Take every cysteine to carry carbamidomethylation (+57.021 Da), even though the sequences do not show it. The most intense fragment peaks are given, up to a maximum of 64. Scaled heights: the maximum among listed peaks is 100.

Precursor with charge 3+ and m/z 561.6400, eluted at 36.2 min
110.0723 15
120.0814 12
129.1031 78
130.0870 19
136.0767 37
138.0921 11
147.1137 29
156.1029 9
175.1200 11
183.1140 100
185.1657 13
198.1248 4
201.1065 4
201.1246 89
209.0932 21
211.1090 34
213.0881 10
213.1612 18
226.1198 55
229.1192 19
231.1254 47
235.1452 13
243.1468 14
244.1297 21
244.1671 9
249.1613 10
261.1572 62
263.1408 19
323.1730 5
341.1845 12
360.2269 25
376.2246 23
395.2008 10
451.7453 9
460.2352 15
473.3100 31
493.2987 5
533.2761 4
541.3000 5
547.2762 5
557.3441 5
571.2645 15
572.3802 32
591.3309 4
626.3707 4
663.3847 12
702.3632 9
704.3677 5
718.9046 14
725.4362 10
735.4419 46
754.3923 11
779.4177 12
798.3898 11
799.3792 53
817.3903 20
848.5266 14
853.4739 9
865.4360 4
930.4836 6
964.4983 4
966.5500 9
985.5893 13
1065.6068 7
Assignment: EVEPN[+0.9840]KHIYVLVNK
Probability correct: 0.90
Molecular formula: C77H123N19O23 | Calculated mass: 1681.9039 Da | Precursor error: -3.4 ppm | Share of listed intensity explained: 60% | Bond coverage: 11 of 13 | Protein: Melanoma-associated antigen B10 (MAGEB10, Q96LZ2) | Position in protein: 170-183 | Protein's organism: Homo sapiens | Stretches of unproven order: E1-V2, P4-N5
Assigned peaks:
110.0723 15 imm H
120.0814 12 unknown
129.1031 78 y1-H2O
130.0870 19 y1-NH3
136.0767 37 imm Y
138.0921 11 unknown
147.1137 29 y1
156.1029 9 unknown
175.1200 11 unknown
183.1140 100 unknown
185.1657 13 internal-VL-CO
198.1248 4 unknown
201.1065 4 unknown
201.1246 89 a2
209.0932 21 unknown
211.1090 34 b2-H2O
213.0881 10 internal-PN[+0.9840]
213.1612 18 internal-VL
226.1198 55 unknown
229.1192 19 b2
231.1254 47 unknown
235.1452 13 internal-YV-CO
243.1468 14 y2-H2O
244.1297 21 y2-NH3
244.1671 9 unknown
249.1613 10 unknown
261.1572 62 y2
263.1408 19 internal-YV
323.1730 5 unknown
341.1845 12 internal-PN[+0.9840]K
360.2269 25 y3
376.2246 23 internal-IYV
395.2008 10 unknown
451.7453 9 unknown
460.2352 15 unknown
473.3100 31 y4
493.2987 5 y8²⁺
533.2761 4 unknown
541.3000 5 unknown
547.2762 5 b9-H2O²⁺
557.3441 5 y9²⁺
571.2645 15 unknown
572.3802 32 y5
591.3309 4 internal-PN[+0.9840]KHI
626.3707 4 unknown
663.3847 12 y11²⁺
702.3632 9 unknown
704.3677 5 unknown
718.9046 14 y12-H2O²⁺
725.4362 10 unknown
735.4419 46 y6
754.3923 11 internal-PN[+0.9840]KHIY
779.4177 12 unknown
798.3898 11 unknown
799.3792 53 unknown
817.3903 20 b7-H2O
848.5266 14 y7
853.4739 9 unknown
865.4360 4 unknown
930.4836 6 unknown
964.4983 4 unknown
966.5500 9 unknown
985.5893 13 y8
1065.6068 7 unknown

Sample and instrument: Source species: Homo sapiens. Proteins were cut into peptides with trypsin. Precursors were fragmented using HCD.